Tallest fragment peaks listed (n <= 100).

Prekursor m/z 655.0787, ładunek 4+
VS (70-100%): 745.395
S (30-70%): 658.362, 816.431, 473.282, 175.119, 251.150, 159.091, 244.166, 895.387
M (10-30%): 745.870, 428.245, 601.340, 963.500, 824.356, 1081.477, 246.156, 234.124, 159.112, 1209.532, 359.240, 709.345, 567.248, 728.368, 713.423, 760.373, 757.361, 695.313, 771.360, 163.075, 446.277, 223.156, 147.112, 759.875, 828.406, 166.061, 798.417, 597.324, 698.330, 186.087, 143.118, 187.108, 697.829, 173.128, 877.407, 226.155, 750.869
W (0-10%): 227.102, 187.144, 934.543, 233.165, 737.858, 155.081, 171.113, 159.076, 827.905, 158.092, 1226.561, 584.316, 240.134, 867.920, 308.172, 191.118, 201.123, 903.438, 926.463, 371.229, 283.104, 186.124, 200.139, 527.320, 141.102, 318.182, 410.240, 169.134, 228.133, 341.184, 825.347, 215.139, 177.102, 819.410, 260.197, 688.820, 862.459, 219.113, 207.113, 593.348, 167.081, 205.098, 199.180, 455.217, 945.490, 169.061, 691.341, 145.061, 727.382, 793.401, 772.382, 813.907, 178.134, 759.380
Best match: LHGSGDQEAWQKGFLFASGQNLAR (99%)
PTMs: none; Formula: C116H173N35O35; Calculated mass: 2616.2833 Da; Matched intensity: 60%; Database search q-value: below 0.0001
Peaks accounted for: 145.061 -> GS internal | 158.092 -> y1-17 | 159.076 -> AS internal | 159.091 -> imm. W | 175.119 -> y1 | 177.102 -> GF-28 internal | 186.087 -> GQ internal | 186.124 -> KG internal | 191.118 -> FA-28 internal | 200.139 -> NL-28 internal | 205.098 -> GF internal | 219.113 -> FA internal | 223.156 -> a2 | 228.133 -> NL internal | 246.156 -> y2 | 251.150 -> b2 | 308.172 -> b3 | 318.182 -> GFL internal | 359.240 -> y3 | 446.277 -> KGFL internal | 473.282 -> y4 | 567.248 -> b6 | 584.316 -> y5-17 | 601.340 -> y5 | 658.362 -> y6 | 688.820 -> b13-18(2+) | 695.313 -> b7 | 697.829 -> b13(2+) | 698.330 -> b13(2+)+i | 727.382 -> y7-18 | 728.368 -> y7-17 | 745.395 -> y7 | 771.360 -> b14(2+) | 798.417 -> y8-18 | 816.431 -> y8 | 824.356 -> b8 | 827.905 -> b15(2+) | 828.406 -> b15(2+)+i | 895.387 -> b9 | 945.490 -> y9-18 | 963.500 -> y9 | 1081.477 -> b10 | 1209.532 -> b11

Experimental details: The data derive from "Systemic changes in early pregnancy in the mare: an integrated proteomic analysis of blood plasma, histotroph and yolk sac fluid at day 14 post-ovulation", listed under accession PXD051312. Source species: Equus caballus. Proteolysis: trypsin. Fragmentation | HCD.